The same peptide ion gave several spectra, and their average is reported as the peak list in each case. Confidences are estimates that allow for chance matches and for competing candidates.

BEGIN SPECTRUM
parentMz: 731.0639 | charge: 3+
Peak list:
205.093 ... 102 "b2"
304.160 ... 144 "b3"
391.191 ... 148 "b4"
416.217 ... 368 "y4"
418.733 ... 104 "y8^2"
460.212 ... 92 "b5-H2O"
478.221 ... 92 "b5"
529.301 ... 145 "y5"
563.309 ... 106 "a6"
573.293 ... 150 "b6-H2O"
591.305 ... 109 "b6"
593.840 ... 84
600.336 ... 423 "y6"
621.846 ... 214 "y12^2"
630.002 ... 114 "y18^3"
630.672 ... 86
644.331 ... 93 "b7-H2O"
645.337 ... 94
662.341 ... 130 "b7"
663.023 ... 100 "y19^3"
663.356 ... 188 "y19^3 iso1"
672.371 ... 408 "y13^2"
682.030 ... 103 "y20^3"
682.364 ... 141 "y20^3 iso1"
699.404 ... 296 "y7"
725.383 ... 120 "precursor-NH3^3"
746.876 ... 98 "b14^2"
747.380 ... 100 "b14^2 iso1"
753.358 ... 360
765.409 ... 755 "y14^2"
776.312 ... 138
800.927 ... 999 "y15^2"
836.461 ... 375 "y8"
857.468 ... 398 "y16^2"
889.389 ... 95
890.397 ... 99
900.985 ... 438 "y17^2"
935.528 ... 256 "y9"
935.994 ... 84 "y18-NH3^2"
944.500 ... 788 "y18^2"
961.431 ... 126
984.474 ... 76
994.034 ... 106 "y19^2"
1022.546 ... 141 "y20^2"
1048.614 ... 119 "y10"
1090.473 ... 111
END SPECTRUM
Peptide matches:
  FGVSSLAWTGHLVHVAIPGSR (99%)
Modifications: none
Formula: C101H155N29O26
Monoisotopic mass: 2190.1698 Da
Explained intensity: 87%
Order taken from the database: G10-H11, P18-R21

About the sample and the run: Source species: Zea mays. The technique used to fragment the peptides was CID.